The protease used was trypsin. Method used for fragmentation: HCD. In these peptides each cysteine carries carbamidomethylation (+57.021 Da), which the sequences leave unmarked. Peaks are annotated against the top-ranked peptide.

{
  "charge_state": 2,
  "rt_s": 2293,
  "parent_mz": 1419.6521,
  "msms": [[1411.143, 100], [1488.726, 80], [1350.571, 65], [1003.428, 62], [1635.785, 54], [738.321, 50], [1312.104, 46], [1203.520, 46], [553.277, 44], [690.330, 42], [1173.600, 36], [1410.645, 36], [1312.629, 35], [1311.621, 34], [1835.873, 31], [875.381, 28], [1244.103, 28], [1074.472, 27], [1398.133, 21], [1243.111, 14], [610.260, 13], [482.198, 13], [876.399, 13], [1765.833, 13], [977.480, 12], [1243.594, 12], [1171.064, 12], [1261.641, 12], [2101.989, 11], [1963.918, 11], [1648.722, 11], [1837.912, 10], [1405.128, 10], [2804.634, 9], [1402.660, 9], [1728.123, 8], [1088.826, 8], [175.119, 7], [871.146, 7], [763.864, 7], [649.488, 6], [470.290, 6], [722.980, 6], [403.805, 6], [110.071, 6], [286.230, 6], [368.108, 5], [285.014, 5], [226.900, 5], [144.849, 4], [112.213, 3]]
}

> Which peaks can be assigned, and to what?
- precursor-NH3^2+, 1411.14
- y14, 1488.73
- b12, 1350.57
- b9, 1003.43
- y15, 1635.79
- b7, 738.32
- b11, 1203.52
- y5, 553.28
- y6, 690.33
- y11, 1173.60
- precursor-H2O^2+, 1410.65
- y24^2+, 1311.62
- y17, 1835.87
- b8, 875.38
- b10, 1074.47
- y23^2+, 1243.11
- b6, 610.26
- b5, 482.20
- y9, 977.48
- y12-NH3, 1243.59
- y18, 1963.92
- y1, 175.12
- imm(H), 110.07

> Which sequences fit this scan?
SEHGAQQHQAEFPMSPVTSVHGGTYR
Conf.: 99%
Not ruled out: none in contention

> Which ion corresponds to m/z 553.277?
Ion y5 is the peak at m/z 553.277: the last 5 residues (GGTYR), charge 1+.

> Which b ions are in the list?
b5, b6, b7, b8, b9, b10, b11 and b12.

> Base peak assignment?
m/z 1411.143 represents precursor-NH3^2+, namely the whole peptide after loss of ammonia.